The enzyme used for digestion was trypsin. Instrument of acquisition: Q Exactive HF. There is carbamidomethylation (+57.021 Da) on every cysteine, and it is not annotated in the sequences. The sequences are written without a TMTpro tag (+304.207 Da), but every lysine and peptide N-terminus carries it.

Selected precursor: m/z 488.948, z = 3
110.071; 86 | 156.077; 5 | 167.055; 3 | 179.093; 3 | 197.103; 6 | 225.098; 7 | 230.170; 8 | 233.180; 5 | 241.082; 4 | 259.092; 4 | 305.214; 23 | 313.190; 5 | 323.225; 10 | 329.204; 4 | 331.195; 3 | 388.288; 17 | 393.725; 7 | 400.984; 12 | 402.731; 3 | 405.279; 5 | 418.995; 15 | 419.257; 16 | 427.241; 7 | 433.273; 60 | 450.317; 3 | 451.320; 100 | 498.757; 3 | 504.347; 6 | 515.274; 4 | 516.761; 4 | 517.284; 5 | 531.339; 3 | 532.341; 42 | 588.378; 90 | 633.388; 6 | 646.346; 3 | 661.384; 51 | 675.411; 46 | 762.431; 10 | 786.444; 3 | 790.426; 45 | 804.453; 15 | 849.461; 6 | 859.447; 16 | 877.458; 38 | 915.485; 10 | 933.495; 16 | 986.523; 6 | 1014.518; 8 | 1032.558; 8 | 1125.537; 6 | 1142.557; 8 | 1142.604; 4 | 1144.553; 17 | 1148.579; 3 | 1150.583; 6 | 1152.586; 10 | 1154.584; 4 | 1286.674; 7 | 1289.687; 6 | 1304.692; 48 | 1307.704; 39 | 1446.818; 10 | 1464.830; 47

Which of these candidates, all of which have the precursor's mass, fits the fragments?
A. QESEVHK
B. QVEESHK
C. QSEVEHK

B - QVEESHK. Matches (b and y ions) = 6 for A, 13 for B and 6 for C.

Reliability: confident
Peaks accounted for: {"451.32": "y1", "588.38": "y2", "110.07": "immonium H", "433.27": "b1", "661.38": "b3", "1464.83": "precursor", "675.41": "y3", "790.43": "b4", "532.34": "b2", "877.46": "b5", "305.21": "intact tag", "859.45": "b5-H2O", "933.50": "y5", "804.45": "y4", "762.43": "a4", "915.49": "y5-H2O", "1032.56": "y6", "1014.52": "b6", "225.10": "internal SH", "393.73": "y4-H2O++", "986.52": "a6", "633.39": "a3", "849.46": "a5", "197.10": "internal SH-CO", "504.35": "a2", "405.28": "a1", "241.08": "internal EE-H2O", "259.09": "internal EE", "329.20": "y3-H2O++", "402.73": "y4++", "498.76": "b6-H2O++", "786.44": "y4-H2O"}